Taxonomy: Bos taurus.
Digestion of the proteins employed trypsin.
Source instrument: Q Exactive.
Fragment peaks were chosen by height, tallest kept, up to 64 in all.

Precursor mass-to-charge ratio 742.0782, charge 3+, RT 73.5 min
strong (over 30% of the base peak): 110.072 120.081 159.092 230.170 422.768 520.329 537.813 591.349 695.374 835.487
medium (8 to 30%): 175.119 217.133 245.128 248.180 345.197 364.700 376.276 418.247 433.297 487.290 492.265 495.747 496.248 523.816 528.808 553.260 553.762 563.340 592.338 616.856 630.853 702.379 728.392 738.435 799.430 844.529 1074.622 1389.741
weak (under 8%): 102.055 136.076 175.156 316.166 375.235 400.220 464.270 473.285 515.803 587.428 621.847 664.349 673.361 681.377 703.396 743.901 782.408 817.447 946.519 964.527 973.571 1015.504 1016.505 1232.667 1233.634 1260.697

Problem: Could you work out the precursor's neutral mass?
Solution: Neutral mass: 2223.213 Da; formula: (m/z − 1.00728) × 3.

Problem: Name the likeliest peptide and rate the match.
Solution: [+229.1629]-K[+229.1629]AADETWEPFASGK[+229.1629], 99%

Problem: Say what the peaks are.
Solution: [(376.276, "y1"), (433.297, "y2"), (520.329, "y3"), (738.435, "y5"), (835.487, "y6"), (418.247, "y6(2+)"), (964.527, "y7"), (587.428, "b1"), (844.529, "b4"), (422.768, "b4(2+)"), (973.571, "b5"), (487.290, "b5(2+)"), (1074.622, "b6"), (537.813, "b6(2+)"), (1260.697, "b7"), (630.853, "b7(2+)"), (1389.741, "b8"), (695.374, "b8(2+)"), (743.901, "b9(2+)"), (946.519, "y7-H2O"), (528.808, "b6-H2O(2+)"), (621.847, "b7-H2O(2+)"), (217.133, "internal-PF-CO"), (245.128, "internal-PF"), (316.166, "internal-PFA"), (102.055, "imm(E)"), (120.081, "imm(F)"), (159.092, "imm(W)"), (230.170, "cleaved tag")]
Another precursor seems to contribute: [+229.1629]-DFVHFDDTSEPPTETVR (3+, m/z 741.02): y1 175.119, y3 375.235, b2 492.265, y6 702.379, b4 728.392, y7 799.430, y9 1015.504